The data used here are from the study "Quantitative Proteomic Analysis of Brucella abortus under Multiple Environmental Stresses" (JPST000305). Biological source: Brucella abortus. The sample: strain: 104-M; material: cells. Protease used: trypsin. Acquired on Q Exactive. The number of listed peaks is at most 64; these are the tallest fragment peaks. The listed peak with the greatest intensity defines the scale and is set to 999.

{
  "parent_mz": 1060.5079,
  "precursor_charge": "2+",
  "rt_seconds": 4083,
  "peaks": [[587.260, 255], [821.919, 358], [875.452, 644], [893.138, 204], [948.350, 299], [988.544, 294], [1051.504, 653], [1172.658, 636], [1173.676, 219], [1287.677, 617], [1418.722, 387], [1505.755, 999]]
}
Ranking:
#1 SFGDAHSMDLALAELTGTQR [probable, 90%]
Calculated mass: 2119.0004 Da
Intensity explained: 88%
Cleavages seen: 7 of 19
Source protein: ATP phosphoribosyltransferase regulatory subunit (hisZ, Q579Q7)
Position in protein: 170-189
Neutral mass: 2119.001 Da
Residues the ladder does not order: S1-A5, L10-A11, A13-R20
Ion assignments: {"821.92": "y15^2", "875.45": "y8", "948.35": "b9", "988.54": "y9", "1051.50": "prec-H2O^2", "1172.66": "y11", "1287.68": "y12", "1418.72": "y13", "1505.76": "y14"}